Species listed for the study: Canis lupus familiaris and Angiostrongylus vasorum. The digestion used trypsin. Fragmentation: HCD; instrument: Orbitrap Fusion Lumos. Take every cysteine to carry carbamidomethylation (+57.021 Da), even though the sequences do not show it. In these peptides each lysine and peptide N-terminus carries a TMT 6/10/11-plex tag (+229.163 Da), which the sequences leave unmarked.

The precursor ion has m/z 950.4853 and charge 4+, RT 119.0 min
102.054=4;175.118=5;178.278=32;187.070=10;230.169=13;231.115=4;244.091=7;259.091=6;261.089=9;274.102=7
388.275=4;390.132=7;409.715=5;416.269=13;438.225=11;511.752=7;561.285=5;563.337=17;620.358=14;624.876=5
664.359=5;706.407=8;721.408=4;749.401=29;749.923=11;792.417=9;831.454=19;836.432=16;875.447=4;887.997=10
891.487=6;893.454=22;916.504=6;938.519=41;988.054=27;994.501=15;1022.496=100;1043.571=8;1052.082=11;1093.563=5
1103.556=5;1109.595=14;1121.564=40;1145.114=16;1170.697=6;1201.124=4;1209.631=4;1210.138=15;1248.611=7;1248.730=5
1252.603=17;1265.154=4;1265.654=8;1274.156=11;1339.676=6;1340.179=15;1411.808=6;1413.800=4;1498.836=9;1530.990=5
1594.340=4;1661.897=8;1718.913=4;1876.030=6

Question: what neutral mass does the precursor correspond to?
3797.912 Da. Working: subtract the proton mass 1.00728 from the m/z, then multiply by 4.

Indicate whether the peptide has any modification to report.
No reportable modification.

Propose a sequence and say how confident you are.
SVFGESGEVMEEADQVTLYSYKVQSTITSR, 0.99

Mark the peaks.
1022.496 b8+, 938.519 y14++, 1121.564 b9+, 749.401 b5+, 988.054 y15++, 893.454 b7+, 831.454 y12++, 1252.603 b10+, 563.337 b3+, 1145.114 y18++, 836.432 b6+, 994.501 a8+, 1340.179 y21++ isotope, 620.358 b4+, 1109.595 y17++, 230.169 cleaved tag, 416.269 b2+, 749.923 y11++, 1052.082 y16++, 1274.156 y20++, 187.070 GE internal, 887.997 y13++, 261.089 ME internal, 792.417 y7+, 1498.836 y11+, 706.407 y10++, 1661.897 y12+, 1265.654 y20-NH3++, 1043.571 y16-NH3++, 244.091 DQ internal, 390.132 MEE internal, 274.102 GES internal, 1411.808 y10+, 1876.030 y14+, 891.487 y8+, 259.091 EE internal, 1339.676 y21++, 664.359 y6+, 624.876 y9++, 1103.556 b9-H2O+, 175.118 y1+, 1093.563 a9+, 1209.631 y19++, 102.054 imm(E), 1201.124 y19-NH3++, 875.447 b7-H2O+, 1265.154 y20-H2O++, 388.275 a2+, 231.115 VM internal, 721.408 a5+

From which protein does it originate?
Inter-alpha-trypsin inhibitor heavy chain 2 (ITIH2, A0A8C0LRI0, Canis lupus), residues 55 to 84; it is shared, with other genes numbering 1.